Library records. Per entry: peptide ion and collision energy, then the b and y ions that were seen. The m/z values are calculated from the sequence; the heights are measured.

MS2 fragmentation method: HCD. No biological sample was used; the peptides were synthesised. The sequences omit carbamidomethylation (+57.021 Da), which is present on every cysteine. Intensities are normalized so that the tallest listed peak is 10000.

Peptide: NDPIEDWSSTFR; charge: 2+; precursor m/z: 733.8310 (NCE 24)
230.077 900 [b2]
327.130 600 [b3]
440.214 300 [b4]
510.267 300 [y4]
569.257 300 [b5]
597.299 900 [y5]
619.296 10000 [y10^2]
676.810 500 [y11^2]
684.284 200 [b6]
783.378 700 [y6]
870.363 200 [b7]
898.405 1300 [y7]
1027.448 1899 [y8]
1140.532 400 [y9]
1237.585 1500 [y10]

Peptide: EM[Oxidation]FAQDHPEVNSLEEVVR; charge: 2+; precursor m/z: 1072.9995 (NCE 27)
175.119 1538 [y1]
274.187 769 [y2]
277.085 385 [b2]
373.256 769 [y3]
502.298 769 [y4]
631.341 385 [y5]
704.365 1923 [y12^2]
738.276 769 [b6]
825.908 385 [y14^2]
831.457 769 [y7]
861.426 1154 [y15^2]
875.335 3845 [b7]
934.961 1538 [y16^2]
945.500 1154 [y8]
1008.478 769 [y17^2]
1044.568 769 [y9]
1101.431 385 [b9]
1200.499 385 [b10]
1270.664 10000 [y11]
1407.723 2307 [y12]
1522.750 769 [y13]
1650.808 385 [y14]

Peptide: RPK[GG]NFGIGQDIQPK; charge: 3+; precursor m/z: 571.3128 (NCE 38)
147.113 1500 [y1]
244.166 9199 [y2]
248.653 200 [b3^2]
254.161 1500 [b2]
305.675 200 [b4^2]
372.224 1200 [y3]
379.209 500 [b5^2]
407.720 700 [b6^2]
485.308 1899 [y4]
492.772 200 [b8^2]
496.299 1300 [b3]
600.335 2700 [y5]
610.342 3201 [b4]
728.394 900 [y6]
757.410 1801 [b5]
785.415 7100 [y7]
814.432 10000 [b6]
898.499 900 [y8]
927.516 1000 [b7]
955.521 900 [y9]
984.537 600 [b8]
1227.623 400 [b10]

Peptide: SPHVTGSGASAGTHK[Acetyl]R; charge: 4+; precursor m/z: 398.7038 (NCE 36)
175.119 2800 [y1]
185.092 500 [b2]
241.645 3799 [y3^2]
261.637 800 [b5^2]
292.169 1801 [y4^2]
320.680 4399 [y5^2]
322.151 3101 [b3]
345.224 4099 [y2]
356.198 3301 [y6^2]
399.714 3899 [y7^2]
421.219 1100 [b4]
435.233 800 [y8^2]
463.744 200 [y9^2]
482.283 5400 [y3]
522.267 300 [b5]
579.289 600 [b6]
583.331 2000 [y4]
640.353 10000 [y5]
711.390 2800 [y6]
798.422 2600 [y7]
869.459 200 [y8]

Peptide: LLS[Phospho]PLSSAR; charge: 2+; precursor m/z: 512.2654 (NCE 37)
175.119 1200 [y1]
227.175 1400 [b2]
246.156 300 [y2]
315.682 2300 [y6^2]
333.188 1100 [y3]
394.174 900 [b3]
420.220 8398 [y4]
533.304 4900 [y5]
630.357 10000 [y6]
797.355 400 [y7]
910.439 100 [y8]